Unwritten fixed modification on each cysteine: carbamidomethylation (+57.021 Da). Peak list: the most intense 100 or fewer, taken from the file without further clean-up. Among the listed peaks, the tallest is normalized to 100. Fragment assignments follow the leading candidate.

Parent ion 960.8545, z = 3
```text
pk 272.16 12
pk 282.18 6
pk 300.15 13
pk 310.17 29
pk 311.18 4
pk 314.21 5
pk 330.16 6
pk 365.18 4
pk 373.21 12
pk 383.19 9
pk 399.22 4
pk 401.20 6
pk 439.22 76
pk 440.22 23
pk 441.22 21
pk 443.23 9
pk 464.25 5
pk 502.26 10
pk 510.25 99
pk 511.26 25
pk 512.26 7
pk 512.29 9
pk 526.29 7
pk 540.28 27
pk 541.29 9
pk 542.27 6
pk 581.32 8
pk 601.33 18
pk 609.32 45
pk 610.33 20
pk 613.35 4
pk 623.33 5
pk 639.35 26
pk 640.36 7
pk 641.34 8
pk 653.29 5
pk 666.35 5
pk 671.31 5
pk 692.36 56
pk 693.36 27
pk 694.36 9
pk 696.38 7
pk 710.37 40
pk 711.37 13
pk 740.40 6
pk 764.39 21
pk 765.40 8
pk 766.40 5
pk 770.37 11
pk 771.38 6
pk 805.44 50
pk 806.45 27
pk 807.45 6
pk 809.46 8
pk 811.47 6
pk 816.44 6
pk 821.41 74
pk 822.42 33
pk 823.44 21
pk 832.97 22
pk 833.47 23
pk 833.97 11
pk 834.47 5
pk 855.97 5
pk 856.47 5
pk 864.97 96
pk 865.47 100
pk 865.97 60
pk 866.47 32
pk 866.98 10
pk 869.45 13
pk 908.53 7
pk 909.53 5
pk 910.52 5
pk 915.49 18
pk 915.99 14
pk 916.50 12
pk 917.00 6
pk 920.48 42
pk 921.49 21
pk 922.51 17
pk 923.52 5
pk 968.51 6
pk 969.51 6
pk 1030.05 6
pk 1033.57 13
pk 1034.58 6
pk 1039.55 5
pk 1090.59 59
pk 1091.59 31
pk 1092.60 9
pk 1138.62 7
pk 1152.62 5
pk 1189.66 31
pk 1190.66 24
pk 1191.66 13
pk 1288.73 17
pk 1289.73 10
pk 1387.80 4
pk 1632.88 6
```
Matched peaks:
- 373.21: y3 +TPR
- 502.26: y4 +E
- 601.33: y5 +V
- 764.39: y6 +Y
- 821.41: y7 +G
- 920.48: y8 +V
- 1033.57: y9 +I
- 1090.59: y10 +G
- 1189.66: y11 +V
- 1288.73: y12 +V
- 1387.80: y13 +V
- 816.44: y15²⁺ +PM(ox)
- 864.97: y16²⁺ +P
- 915.49: y17²⁺ +T
- 310.17: b3 +(pyro)-EVV
- 439.22: b4 +E
- 510.25: b5 +A
- 609.32: b6 +V
- 710.37: b7 +T
- 823.44: b8 +I
- 922.51: b9 +V
- 1152.62: b11 +ET
- 832.97: y16-CH4SO²⁺
- 855.97: y16-H2O²⁺
- 692.36: b7-H2O
- 805.44: b8-H2O
- 282.18: a3
- 581.32: a6
- 300.15: internal VEA
- 314.21: internal VTI
- 330.16: internal VET
- 399.22: internal VVEA
- 401.20: internal EAVT
- 441.22: internal PPM(ox)V
- 443.23: internal PM(ox)VV
- 540.28: internal PPM(ox)VV
- 639.35: internal PPM(ox)VVV
- 311.18: b3 iso1
- 440.22: b4 iso1
- 511.26: b5 iso1
- 512.26: b5 iso2
- 541.29: internal PPM(ox)VV iso1
- 610.33: b6 iso1
- 640.36: internal PPM(ox)VVV iso1
- 693.36: b7-H2O iso1
- 694.36: b7-H2O iso2
- 711.37: b7 iso1
- 765.40: y6 iso1
- 766.40: y6 iso2
- 806.45: b8-H2O iso1
- 807.45: b8-H2O iso2
- 822.42: y7 iso1
- 833.47: y16-CH4SO²⁺ iso1
- 833.97: y16-CH4SO²⁺ iso2
- 834.47: y16-CH4SO²⁺ iso3
- 856.47: y16-H2O²⁺ iso1
- 865.47: y16²⁺ iso1
- 865.97: y16²⁺ iso2
- 866.47: y16²⁺ iso3
- 915.99: y17²⁺ iso1
- 916.50: y17²⁺ iso2
- 917.00: y17²⁺ iso3
- 921.49: y8 iso1
- 1034.58: y9 iso1
- 1091.59: y10 iso1
- 1092.60: y10 iso2
- 1190.66: y11 iso1
- 1191.66: y11 iso2
- 1289.73: y12 iso1
Peptide matches:
#1 (pyro)-EVVEAVTIVETPPM(ox)VVVGIVGYVETPR: medium, 70%
#2 (pyro)-EVVEAVTIVETPP(ox)MVVVGIVGYVETPR: very low, 5%
The fragments leave the site open.

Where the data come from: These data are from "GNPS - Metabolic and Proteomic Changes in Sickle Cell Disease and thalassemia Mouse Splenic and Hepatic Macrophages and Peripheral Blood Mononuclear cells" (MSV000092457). Species: Mus musculus. The sample: material: spleen macrophages; health: beta-thalassemia; genotype: Hbbth3/+ (heterozygous beta1/beta2 globin deletion). Digestion enzyme: trypsin. Measurements were performed with timsTOF Pro 2 as the instrument.